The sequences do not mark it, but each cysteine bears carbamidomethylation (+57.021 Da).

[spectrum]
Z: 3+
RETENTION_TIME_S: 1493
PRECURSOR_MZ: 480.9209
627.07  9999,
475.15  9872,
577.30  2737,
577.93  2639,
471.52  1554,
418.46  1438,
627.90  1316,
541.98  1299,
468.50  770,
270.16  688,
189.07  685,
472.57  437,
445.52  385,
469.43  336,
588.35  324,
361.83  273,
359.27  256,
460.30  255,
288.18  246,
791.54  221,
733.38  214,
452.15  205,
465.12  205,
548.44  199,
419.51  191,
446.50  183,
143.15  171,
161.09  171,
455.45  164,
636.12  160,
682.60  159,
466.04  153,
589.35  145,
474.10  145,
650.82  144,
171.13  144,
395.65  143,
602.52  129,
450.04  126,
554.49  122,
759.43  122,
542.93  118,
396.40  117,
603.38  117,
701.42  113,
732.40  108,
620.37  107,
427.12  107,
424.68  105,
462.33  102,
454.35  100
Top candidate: STVAFPHLPENTK
Estimated probability: 99%
Modifications: none; Monoisotopic mass: 1439.7409 Da; Matched intensity: 71%; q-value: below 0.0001; Neutral mass: 1439.741 Da
Peak assignments: 627.07 y11 2+, 475.15 parent-H2O 3+, 577.30 y10 2+, 418.46 b8-H2O 2+ or y11 3+, 541.98 y9 2+, 468.50 y8 2+, 270.16 b3-H2O, 189.07 b2, 588.35 y5, 359.27 b4, 288.18 b3, 589.35 y5 iso1

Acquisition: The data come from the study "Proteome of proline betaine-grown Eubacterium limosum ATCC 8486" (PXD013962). Origin (species): Eubacterium limosum. Experimental condition: strain: ATCC 8486; material: cells; medium: defined medium with 50 mM proline betaine; treatment: growth substrate proline betaine. Digest: trypsin. Instrument: Orbitrap Fusion. MS2 resolution: low (0.5 m/z tolerance).